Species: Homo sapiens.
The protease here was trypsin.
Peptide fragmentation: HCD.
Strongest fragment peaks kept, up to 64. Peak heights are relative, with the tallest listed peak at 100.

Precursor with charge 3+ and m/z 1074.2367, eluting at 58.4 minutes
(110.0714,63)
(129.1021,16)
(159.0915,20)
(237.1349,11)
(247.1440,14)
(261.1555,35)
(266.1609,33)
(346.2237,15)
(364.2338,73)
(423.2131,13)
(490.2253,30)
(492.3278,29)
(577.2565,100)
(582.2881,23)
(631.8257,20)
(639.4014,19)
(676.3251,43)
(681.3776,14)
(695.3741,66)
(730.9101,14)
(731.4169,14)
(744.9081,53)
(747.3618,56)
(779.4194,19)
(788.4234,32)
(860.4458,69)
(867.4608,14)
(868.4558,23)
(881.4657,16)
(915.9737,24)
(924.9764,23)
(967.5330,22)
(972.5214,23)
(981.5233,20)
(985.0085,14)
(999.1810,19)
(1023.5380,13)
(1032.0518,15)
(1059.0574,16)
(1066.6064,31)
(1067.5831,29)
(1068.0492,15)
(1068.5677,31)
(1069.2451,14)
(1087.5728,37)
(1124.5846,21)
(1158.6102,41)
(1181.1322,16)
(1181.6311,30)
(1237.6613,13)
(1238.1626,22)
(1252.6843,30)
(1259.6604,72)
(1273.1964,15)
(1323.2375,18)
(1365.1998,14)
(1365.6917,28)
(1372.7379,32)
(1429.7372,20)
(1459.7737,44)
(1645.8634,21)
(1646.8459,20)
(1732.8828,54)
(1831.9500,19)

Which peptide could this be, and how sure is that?
LLHKFNDVVWHVSWSITANILAVSGGDNK
Estimated confidence: 0.99

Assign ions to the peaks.
  261.1555 y2
  490.2253 y5
  577.2565 y6
  676.3251 y7
  747.3618 y8
  860.4458 y9
  1087.5728 y11
  1158.6102 y12
  1259.6604 y13
  1372.7379 y14
  1459.7737 y15
  1645.8634 y16
  1732.8828 y17
  1831.9500 y18
  985.0085 y19^2+
  1365.1998 y25^2+
  364.2338 b3
  492.3278 b4
  639.4014 b5
  967.5330 b8
  1066.6064 b9
  1252.6843 b10
  695.3741 b11^2+
  744.9081 b12^2+
  788.4234 b13^2+
  881.4657 b14^2+
  924.9764 b15^2+
  981.5233 b16^2+
  1032.0518 b17^2+
  1124.5846 b19^2+
  1181.1322 b20^2+
  1237.6613 b21^2+
  1273.1964 b22^2+
  129.1021 y1-18
  346.2237 b3-18
  779.4194 b13-18^2+
  915.9737 b15-18^2+
  972.5214 b16-18^2+
  1023.5380 b17-17^2+
  1059.0574 b18-17^2+
  1068.5677 p-17^3+
  237.1349 int(HV)
  266.1609 int(HK)
  423.2131 int(VWH)
  110.0714 imm. H
  159.0915 imm. W
  1181.6311 b20^2+ 13C
  1238.1626 b21^2+ 13C
  1365.6917 y25^2+ 13C

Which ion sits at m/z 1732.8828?
At m/z 1732.8828 the ion is y17, which denotes the last 17 residues (SWSITANILAVSGGDNK), charge 1+.

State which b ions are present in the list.
b3, b4, b5, b8, b9, b10, b11, b12, b13, b14, b15, b16, b17, b19, b20, b21 and b22.

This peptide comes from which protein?
Protein SEC13 homolog (SEC13, P55735), residues 257 to 285.